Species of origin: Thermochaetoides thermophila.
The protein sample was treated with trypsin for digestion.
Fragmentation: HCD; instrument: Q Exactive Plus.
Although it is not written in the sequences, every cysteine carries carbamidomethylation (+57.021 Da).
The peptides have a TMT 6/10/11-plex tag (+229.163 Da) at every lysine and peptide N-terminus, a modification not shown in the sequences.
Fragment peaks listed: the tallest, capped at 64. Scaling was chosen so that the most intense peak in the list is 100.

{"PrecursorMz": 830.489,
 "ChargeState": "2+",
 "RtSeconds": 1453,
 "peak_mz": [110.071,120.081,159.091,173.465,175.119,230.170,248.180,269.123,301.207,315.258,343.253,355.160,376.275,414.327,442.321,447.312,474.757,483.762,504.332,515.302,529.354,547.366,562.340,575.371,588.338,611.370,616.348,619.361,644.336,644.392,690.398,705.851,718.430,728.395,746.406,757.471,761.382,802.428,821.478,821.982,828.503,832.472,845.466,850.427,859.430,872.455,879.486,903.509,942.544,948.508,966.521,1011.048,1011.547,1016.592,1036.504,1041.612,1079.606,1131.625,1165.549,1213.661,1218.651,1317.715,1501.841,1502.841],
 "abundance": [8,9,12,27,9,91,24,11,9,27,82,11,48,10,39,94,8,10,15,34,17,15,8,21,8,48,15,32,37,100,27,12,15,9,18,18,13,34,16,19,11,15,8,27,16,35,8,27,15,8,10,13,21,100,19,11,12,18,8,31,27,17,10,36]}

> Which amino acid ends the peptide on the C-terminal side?
Lysine, K.

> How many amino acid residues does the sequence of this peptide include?
Residues: 12.

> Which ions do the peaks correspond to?
376.275 y1, 447.312 y2, 562.340 y3, 619.361 y4, 718.430 y5, 832.472 y6, 903.509 y7, 1016.592 y8, 1131.625 y9, 1218.651 y10, 1317.715 y11, 343.253 b1, 442.321 b2, 529.354 b3, 757.471 b5, 828.503 b6, 942.544 b7, 1041.612 b8, 1213.661 b10, 315.258 a1, 414.327 a2, 821.478 prec-H2O^2, 230.170 tag ion, 821.982 prec-H2O^2 M+1

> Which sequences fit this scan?
LVSN(deam)LANVGDAK
Conf.: high, 99%
Runners-up: n/a

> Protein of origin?
O-acetylhomoserine aminocarboxypropyltransferase (CTHT_0008580, G0S034, Chaetomium thermophilum), residues 366 to 377.

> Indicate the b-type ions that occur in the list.
b1, b2, b3, b5, b6, b7, b8 and b10.

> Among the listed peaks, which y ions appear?
y1, y2, y3, y4, y5, y6, y7, y8, y9, y10 and y11.

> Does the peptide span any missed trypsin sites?
Count: 0.